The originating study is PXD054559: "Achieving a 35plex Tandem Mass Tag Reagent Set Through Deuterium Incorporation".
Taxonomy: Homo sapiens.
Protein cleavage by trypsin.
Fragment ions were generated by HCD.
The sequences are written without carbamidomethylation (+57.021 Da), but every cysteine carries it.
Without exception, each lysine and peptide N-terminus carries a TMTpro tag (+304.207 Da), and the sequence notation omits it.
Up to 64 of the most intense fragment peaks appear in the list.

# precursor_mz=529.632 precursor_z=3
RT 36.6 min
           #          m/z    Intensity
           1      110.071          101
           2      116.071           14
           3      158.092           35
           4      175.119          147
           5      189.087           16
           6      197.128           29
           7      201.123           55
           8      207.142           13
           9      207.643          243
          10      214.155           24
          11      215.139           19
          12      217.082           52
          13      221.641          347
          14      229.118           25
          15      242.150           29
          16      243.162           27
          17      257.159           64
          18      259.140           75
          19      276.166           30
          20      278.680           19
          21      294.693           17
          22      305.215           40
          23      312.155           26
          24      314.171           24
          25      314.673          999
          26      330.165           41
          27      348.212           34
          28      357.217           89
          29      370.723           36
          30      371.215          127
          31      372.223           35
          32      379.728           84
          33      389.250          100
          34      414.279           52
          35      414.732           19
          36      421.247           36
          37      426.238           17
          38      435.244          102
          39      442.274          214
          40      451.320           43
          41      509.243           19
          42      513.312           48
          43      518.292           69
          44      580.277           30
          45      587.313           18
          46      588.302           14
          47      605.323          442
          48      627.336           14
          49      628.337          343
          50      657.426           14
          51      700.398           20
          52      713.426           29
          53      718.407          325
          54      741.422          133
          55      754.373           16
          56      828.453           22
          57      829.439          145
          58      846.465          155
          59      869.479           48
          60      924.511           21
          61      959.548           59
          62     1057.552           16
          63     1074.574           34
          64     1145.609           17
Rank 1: HADLQISELTR 0.99
Elemental formula: C62[13C]7H116N18[15N]2O22
Share of listed intensity explained: 86%
Species: Homo sapiens
Precursor neutral mass: 1585.874 Da
Assigned peaks: Imm-H 110.071 | y1-NH3 158.092 | y1 175.119 | int SE-CO 189.087 | int LT-H2O 197.128 | int IS 201.123 | int LQ-CO 214.155 | int LT 215.139 | int SE 217.082 | b1++ 221.641 | int DL 229.118 | int LQ 242.150 | b2++ 257.159 | y2-NH3 259.140 | y2 276.166 | cleaved tag 305.215 | int ISE-H2O 312.155 | b3++ 314.673 | int ISE 330.165 | b4++ 371.215 | y3-NH3 372.223 | y3 389.250 | a1 414.279 | y7-H2O++ 414.732 | b5-H2O++ 426.238 | b5++ 435.244 | b1 442.274 | b2 513.312 | y4 518.292 | y5-H2O 587.313 | y5-NH3 588.302 | y5 605.323 | b3 628.337 | y6-H2O 700.398 | a4 713.426 | y6 718.407 | b4 741.422 | y7-H2O 828.453 | y7-NH3 829.439 | y7 846.465 | b5 869.479 | y8 959.548 | y9-NH3 1057.552 | y9 1074.574 | y10 1145.609